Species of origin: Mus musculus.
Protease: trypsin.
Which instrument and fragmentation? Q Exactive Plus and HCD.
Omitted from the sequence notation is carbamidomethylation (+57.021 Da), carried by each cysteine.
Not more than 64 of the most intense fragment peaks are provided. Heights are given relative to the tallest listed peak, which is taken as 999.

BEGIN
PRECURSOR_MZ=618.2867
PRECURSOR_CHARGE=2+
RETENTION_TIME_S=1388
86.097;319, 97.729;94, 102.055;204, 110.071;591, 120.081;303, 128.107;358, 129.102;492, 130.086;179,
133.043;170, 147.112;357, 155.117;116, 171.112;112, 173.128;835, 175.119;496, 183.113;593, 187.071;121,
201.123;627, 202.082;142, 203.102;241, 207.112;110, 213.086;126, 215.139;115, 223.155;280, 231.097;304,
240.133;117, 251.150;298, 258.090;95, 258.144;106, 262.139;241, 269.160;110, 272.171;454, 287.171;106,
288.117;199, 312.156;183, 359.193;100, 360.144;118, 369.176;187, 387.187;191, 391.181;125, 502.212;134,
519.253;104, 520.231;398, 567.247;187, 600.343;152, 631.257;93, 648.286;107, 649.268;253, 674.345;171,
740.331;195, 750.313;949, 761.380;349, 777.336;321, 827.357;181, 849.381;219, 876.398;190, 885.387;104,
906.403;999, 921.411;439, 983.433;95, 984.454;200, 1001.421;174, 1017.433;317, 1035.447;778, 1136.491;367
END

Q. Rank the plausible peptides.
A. {"VTEGVTEEEDK": "secure"}

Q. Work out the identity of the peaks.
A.
| m/z | ion |
|---|---|
| 102.055 | E immonium |
| 129.102 | y_1-H2O |
| 130.086 | y_1-NH3 |
| 147.112 | y_1 |
| 173.128 | a_2 |
| 183.113 | b_2-H2O |
| 187.071 | int EG |
| 201.123 | b_2 |
| 203.102 | int TE-CO |
| 213.086 | int TE-H2O |
| 231.097 | int TE |
| 240.133 | int GVT-H2O |
| 258.144 | int GVT |
| 262.139 | y_2 |
| 288.117 | int TEG |
| 312.156 | b_3-H2O |
| 359.193 | a_4 |
| 369.176 | b_4-H2O |
| 387.187 | b_4 |
| 391.181 | y_3 |
| 502.212 | y_4-H2O |
| 631.257 | y_5-H2O |
| 649.268 | y_5 |
| 750.313 | y_6 |
| 849.381 | y_7 |
| 906.403 | y_8 |
| 1017.433 | y_9-H2O |
| 1035.447 | y_9 |
| 1136.491 | y_10 |

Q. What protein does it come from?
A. Neurofilament heavy polypeptide (Nefh, P19246), residues 464 to 474.

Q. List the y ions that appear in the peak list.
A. y1, y2, y3, y5, y6, y7, y8, y9 and y10.